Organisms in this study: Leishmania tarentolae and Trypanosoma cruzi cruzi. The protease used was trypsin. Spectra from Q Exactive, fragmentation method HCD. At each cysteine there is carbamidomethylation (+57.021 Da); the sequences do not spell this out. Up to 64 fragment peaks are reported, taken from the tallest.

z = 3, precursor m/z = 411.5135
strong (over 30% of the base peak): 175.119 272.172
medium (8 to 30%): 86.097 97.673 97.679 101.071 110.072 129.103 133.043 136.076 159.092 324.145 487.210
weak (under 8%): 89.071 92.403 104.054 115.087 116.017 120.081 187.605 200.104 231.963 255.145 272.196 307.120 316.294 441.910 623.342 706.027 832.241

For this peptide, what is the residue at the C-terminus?
Arginine, written R.

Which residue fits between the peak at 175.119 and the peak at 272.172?
A difference of 97.053 is observed; it matches proline (P), residue mass 97.053.

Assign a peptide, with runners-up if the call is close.
WHYCAQDPR - very high

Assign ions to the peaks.
101.071 imm. Q
110.072 imm. H
133.043 imm. C(cam)
136.076 imm. Y
159.092 imm. W
175.119 y1
200.104 int. AQ
255.145 y2-NH3
272.172 y2
324.145 b2
487.210 b3

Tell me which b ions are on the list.
b2 and b3.

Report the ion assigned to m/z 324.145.
The annotation at m/z 324.145 is b2, which stands for the first 2 residues (WH), charge 1+.

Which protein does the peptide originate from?
Uncharacterized protein (LtaPh_3011300, A0A640KT38, Leishmania tarentolae), residues 419 to 427.

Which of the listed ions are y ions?
y1 and y2.